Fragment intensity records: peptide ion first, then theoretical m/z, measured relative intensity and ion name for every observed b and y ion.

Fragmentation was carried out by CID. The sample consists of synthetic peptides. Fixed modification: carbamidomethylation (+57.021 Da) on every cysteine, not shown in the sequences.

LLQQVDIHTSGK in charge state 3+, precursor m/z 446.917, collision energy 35
227.175, 340 = b2
265.140, 21 = y5++
321.682, 425 = y6++
355.234, 64 = b3
379.196, 106 = y7++
392.214, 42 = y4
428.730, 170 = y8++
492.759, 255 = y9++
529.273, 42 = y5
556.788, 999 = y10++
582.361, 21 = b5
613.330, 383 = y11++
642.357, 21 = y6
697.388, 128 = b6
757.384, 42 = y7
856.452, 21 = y8

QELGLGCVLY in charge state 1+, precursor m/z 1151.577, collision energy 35
371.193, 20 = b3
394.234, 10 = y3
428.214, 20 = b4
541.298, 80 = b5
554.264, 50 = y4
598.320, 200 = b6
611.286, 60 = y5
724.370, 90 = y6
758.350, 110 = b7
781.391, 410 = y7
857.419, 639 = b8
894.475, 559 = y8
970.503, 999 = b9
1023.518, 20 = y9

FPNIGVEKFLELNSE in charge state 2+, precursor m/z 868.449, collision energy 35
349.135, 49 = y3
359.171, 97 = b3
462.219, 73 = y4
472.255, 122 = b4
490.258, 49 = y8++
529.277, 24 = b5
554.780, 97 = y9++
573.321, 97 = b10++
591.262, 73 = y5
604.314, 49 = y10++
628.345, 122 = b6
632.825, 73 = y11++
637.843, 73 = b11++
689.367, 122 = y12++
694.385, 122 = b12++
704.346, 73 = y6
746.388, 268 = y13++
751.406, 414 = b13++
757.388, 171 = b7
794.914, 999 = y14++
851.415, 585 = y7
885.483, 49 = b8
979.509, 97 = y8
1032.551, 49 = b9
1108.552, 171 = y9
1145.635, 268 = b10
1207.620, 146 = y10
1264.642, 317 = y11
1274.678, 244 = b11
1377.726, 49 = y12
1387.762, 171 = b12
1491.769, 73 = y13
1501.805, 24 = b13

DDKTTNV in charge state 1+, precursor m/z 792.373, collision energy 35
232.129, 30 = y2
333.177, 20 = y3
359.156, 350 = b3
434.225, 120 = y4
460.204, 639 = b4
561.251, 769 = b5
562.320, 559 = y5
675.294, 999 = b6
677.346, 969 = y6

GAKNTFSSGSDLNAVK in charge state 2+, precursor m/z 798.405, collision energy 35
246.181, 40 = y2
257.161, 10 = b3
317.218, 60 = y3
371.204, 470 = b4
397.196, 20 = b8++
402.217, 20 = y8++
425.706, 10 = b9++
431.261, 130 = y4
445.733, 20 = y9++
472.251, 260 = b5
489.249, 20 = y10++
526.736, 60 = b11++
544.345, 270 = y5
562.783, 20 = y11++
583.278, 20 = b12++
619.320, 400 = b6
640.299, 60 = b13++
659.372, 130 = y6
670.328, 80 = y13++
675.818, 70 = b14++
706.352, 290 = b7
725.352, 280 = b15++
734.376, 989 = y14++
746.404, 140 = y7
769.894, 110 = y15++
803.426, 150 = y8
850.405, 100 = b9
890.458, 589 = y9
937.437, 60 = b10
977.490, 989 = y10
1052.464, 150 = b11
1124.558, 859 = y11
1165.548, 120 = b12
1225.606, 999 = y12
1279.591, 70 = b13
1350.628, 120 = b14
1449.697, 220 = b15

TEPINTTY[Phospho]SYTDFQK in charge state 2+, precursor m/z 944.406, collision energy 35
422.240, 20 = y3
537.267, 20 = y4
555.277, 10 = b5
638.314, 30 = y5
656.325, 10 = b6
724.292, 10 = y11++
757.373, 10 = b7
801.378, 20 = y6
829.361, 999 = y13++
888.410, 50 = y7
1000.402, 20 = b8
1131.439, 60 = y8
1232.487, 70 = y9
1333.535, 60 = y10
1447.578, 70 = y11
1466.572, 20 = b12
1657.715, 20 = y13

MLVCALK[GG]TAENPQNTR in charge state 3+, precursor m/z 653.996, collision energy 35
245.132, 230 = b2
259.638, 20 = y4++
276.167, 40 = y2
308.164, 170 = y5++
344.200, 180 = b3
365.186, 60 = y6++
390.210, 50 = y3
429.707, 30 = y7++
465.225, 50 = y8++
465.749, 20 = b7++
504.231, 50 = b4
515.749, 150 = y9++
516.272, 70 = b8++
518.268, 30 = y4
551.791, 40 = b9++
575.268, 80 = b5
615.321, 509 = y5
616.312, 300 = b10++
636.818, 350 = y10++
673.334, 50 = b11++
688.352, 220 = b6
693.360, 270 = y11++
729.364, 529 = y6
785.889, 20 = b13++
808.894, 589 = y13++
842.911, 40 = b14++
858.406, 999 = y7
893.435, 20 = b15++
914.970, 170 = y15++
929.444, 50 = y8
930.490, 130 = b7
1030.491, 40 = y9
1031.538, 40 = b8
1102.575, 30 = b9
1231.617, 20 = b10
1345.660, 20 = b11

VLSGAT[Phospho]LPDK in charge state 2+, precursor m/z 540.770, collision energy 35
213.160, 250 = b2
262.140, 10 = y2
300.192, 50 = b3
327.149, 10 = y5++
357.213, 10 = b4
359.193, 140 = y3
428.250, 60 = b5
434.694, 290 = y8++
472.277, 80 = y4
491.236, 480 = y9++
609.264, 20 = b6
653.291, 60 = y5
722.348, 50 = b7
724.328, 40 = y6
781.349, 120 = y7
819.401, 20 = b8
868.381, 999 = y8
934.428, 30 = b9
981.465, 20 = y9

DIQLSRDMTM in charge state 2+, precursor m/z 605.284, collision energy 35
229.118, 55 = b2
251.106, 263 = y2
327.141, 165 = y5++
357.177, 187 = b3
382.146, 33 = y3
414.714, 55 = b7++
427.199, 44 = y7++
470.261, 702 = b4
480.234, 99 = b8++
491.228, 999 = y8++
497.173, 77 = y4
530.758, 527 = b9++
547.770, 44 = y9++
557.293, 88 = b5
653.275, 99 = y5
713.394, 121 = b6
740.307, 263 = y6
828.421, 66 = b7
853.391, 241 = y7
959.461, 505 = b8
981.449, 88 = y8
1060.509, 296 = b9

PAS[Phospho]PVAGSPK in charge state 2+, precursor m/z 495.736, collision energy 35
169.097, 100 = b2
244.166, 90 = y2
328.192, 30 = y7++
331.198, 60 = y3
336.096, 500 = b3
388.219, 70 = y4
447.210, 999 = y9++
459.256, 200 = y5
532.217, 50 = b5
558.325, 30 = y6
603.254, 10 = b6
655.377, 739 = y7
822.376, 100 = y8
893.413, 60 = y9

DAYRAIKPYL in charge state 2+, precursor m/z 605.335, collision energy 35
295.165, 60 = y2
392.218, 300 = y3
458.256, 100 = b8++
506.236, 40 = b4
512.303, 20 = y8++
520.313, 80 = y4
539.788, 190 = b9++
547.821, 589 = y9++
577.273, 140 = b5
690.357, 330 = b6
704.434, 40 = y6
818.452, 999 = b7

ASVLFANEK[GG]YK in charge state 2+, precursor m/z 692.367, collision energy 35
258.145, 100 = b3
310.176, 80 = y2
371.229, 130 = b4
507.256, 80 = y7++
518.297, 80 = b5
552.314, 170 = y3
563.798, 330 = y8++
589.334, 60 = b6
613.332, 220 = y9++
656.848, 50 = y10++
681.357, 120 = y4
703.377, 10 = b7
795.400, 559 = y5
832.420, 50 = b8
866.437, 949 = y6
1013.505, 999 = y7
1074.558, 80 = b9
1126.589, 210 = y8
1225.658, 10 = y9
1237.621, 120 = b10